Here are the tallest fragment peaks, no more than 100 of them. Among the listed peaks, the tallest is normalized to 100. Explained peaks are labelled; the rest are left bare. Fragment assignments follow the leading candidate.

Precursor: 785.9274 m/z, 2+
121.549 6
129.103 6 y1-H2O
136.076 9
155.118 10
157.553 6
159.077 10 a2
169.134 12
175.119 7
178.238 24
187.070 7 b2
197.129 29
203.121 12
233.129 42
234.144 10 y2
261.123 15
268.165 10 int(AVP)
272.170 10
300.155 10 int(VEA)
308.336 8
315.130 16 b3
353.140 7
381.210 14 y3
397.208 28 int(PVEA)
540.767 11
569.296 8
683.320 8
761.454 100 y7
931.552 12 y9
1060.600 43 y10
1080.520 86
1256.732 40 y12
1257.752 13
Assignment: GEQPVEAVPVAIFSK
Certainty: 99%
Close rivals: none
Theoretical neutral mass: 1569.8403 Da
Precursor error: -0.0 ppm
Explained intensity: 49%
Bonds covered: 7 of 14
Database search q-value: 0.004
Taxon: Trichoplusia ni
Neutral mass: 1569.840 Da
Peptide ends: one end was not made by the enzyme

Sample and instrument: The study's record names Spodoptera frugiperda and Trichoplusia ni. The sample: strain: High Five; material: cells; extract: tryptic peptides, high pH reversed-phase prefractionated; method: MaxQuant Andromeda peak list, HCD FTMS. Enzymatic digestion was performed using trypsin. Peaks come from MaxQuant's processed lists, in which most multiply charged fragments are given as 1+.